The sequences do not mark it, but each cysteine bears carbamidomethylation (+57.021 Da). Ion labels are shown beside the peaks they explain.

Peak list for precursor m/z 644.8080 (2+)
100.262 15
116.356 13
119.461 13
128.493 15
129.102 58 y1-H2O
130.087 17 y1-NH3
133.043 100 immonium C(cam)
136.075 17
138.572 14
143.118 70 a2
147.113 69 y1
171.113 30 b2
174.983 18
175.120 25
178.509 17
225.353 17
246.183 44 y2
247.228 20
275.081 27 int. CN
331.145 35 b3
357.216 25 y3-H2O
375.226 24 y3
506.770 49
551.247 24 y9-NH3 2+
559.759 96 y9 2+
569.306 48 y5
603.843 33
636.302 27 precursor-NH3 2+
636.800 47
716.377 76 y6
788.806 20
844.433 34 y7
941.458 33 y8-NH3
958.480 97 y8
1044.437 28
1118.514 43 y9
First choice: GLCNQFGHEVK (99%)
Modified residues: only the fixed ones
Elemental formula: C55H85N17O17S
Monoisotopic mass: 1287.6030 Da
Error: -1.2 ppm
Share of listed intensity explained: 73%
Backbone bonds with an ion: 8 of 10
Species: Homo sapiens

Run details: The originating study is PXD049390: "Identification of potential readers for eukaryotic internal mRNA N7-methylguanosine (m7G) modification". Sample organism: Homo sapiens. Sample conditions: strain: HepG2; material: cell lysate; extract: biotinylated RNA probe streptavidin pull-down; fraction: gel band 03. Digestion of the proteins employed trypsin. Spectra from Orbitrap Fusion Lumos.